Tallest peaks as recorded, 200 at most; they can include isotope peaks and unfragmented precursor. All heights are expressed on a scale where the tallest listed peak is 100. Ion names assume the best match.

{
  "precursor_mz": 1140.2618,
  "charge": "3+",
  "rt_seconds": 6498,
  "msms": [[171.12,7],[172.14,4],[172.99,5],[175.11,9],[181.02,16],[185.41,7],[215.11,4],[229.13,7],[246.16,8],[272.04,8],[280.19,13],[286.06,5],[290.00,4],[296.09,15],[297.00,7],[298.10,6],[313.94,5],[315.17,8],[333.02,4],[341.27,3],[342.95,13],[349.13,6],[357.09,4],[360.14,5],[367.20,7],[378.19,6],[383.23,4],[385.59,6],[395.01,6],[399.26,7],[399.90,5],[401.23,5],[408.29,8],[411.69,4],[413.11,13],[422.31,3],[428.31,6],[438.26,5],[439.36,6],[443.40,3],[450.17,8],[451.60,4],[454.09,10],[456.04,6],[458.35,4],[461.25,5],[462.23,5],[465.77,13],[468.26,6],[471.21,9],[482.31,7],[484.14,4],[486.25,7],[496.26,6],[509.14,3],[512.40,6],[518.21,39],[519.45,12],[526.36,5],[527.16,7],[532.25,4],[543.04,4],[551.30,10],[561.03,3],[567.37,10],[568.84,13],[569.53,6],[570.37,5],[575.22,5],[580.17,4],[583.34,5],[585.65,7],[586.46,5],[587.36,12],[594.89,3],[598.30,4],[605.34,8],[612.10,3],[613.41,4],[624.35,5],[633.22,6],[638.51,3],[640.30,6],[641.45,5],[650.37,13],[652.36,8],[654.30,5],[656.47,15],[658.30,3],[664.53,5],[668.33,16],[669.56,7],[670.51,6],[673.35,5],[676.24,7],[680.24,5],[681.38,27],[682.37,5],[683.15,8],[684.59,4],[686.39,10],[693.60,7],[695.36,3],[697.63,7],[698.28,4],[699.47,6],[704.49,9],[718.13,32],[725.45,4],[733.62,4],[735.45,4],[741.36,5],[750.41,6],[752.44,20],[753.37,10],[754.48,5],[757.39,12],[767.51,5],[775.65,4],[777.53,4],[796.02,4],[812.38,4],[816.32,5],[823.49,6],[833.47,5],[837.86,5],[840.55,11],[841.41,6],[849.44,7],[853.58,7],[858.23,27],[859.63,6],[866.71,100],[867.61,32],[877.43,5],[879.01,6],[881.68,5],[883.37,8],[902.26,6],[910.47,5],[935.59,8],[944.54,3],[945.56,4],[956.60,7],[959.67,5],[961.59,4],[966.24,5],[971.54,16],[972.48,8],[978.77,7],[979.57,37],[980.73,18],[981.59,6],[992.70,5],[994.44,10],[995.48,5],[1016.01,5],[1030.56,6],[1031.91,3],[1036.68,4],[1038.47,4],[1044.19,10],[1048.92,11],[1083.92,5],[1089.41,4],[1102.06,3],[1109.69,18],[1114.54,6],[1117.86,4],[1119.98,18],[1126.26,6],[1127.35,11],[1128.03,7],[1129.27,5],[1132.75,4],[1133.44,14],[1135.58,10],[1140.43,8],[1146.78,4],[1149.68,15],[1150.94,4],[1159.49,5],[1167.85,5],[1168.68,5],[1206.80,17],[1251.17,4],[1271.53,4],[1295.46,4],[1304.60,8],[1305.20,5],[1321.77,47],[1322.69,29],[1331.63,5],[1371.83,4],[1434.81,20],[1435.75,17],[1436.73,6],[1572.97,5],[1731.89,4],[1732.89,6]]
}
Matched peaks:
| m/z | ion |
|---|---|
| 175.11 | y1 |
| 246.16 | y2 |
| 461.25 | y4 |
| 518.21 | y5 |
| 681.38 | y6 |
| 752.44 | y7 |
| 979.57 | y9 |
| 1149.68 | y11 |
| 1321.77 | y13 |
| 1434.81 | y14 |
| 718.13 | y14++ |
| 1731.89 | y17 |
| 866.71 | y17++ |
| 605.34 | b6 |
| 704.49 | b7 |
| 1572.97 | b16 |
| 1135.58 | b23++ |
| 587.36 | b6-H2O |
| 686.39 | b7-H2O |
| 757.39 | b8-H2O |
| 971.54 | b10-H2O or y19-H2O++ |
| 1206.80 | y12 or y24-H2O++ |
| 682.37 | y6 M+1 |
| 753.37 | y7 M+1 |
| 1435.75 | y14 M+1 |
Possible identities:
- TTTTSLVATLLDAGNLDPTVIN[+0.9840]GGIINAYGTNAR, probability 90%
Mods: deamidation on N22
Molecular formula: C147H244N40O53
Monoisotopic mass: 3417.7627 Da
Share of listed intensity explained: 30%
Bonds covered: 14 of 33
Protein: UDP-N-acetylmuramate--L-alanine ligase (murC, A9VWV4)
Position in protein: 119-152

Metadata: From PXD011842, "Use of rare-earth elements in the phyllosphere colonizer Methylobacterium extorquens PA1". organism=Methylorubrum extorquens PA1. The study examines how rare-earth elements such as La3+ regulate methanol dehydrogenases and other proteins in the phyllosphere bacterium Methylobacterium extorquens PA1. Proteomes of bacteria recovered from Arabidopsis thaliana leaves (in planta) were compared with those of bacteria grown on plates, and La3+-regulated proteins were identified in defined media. Recorded for this sample: strain: PA1; material: bacterial cells. The enzyme used for digestion was trypsin. The measurements used Orbitrap Fusion as the mass spectrometer and HCD for fragmentation. Low-resolution MS/MS; allow 0.5 m/z on fragment masses.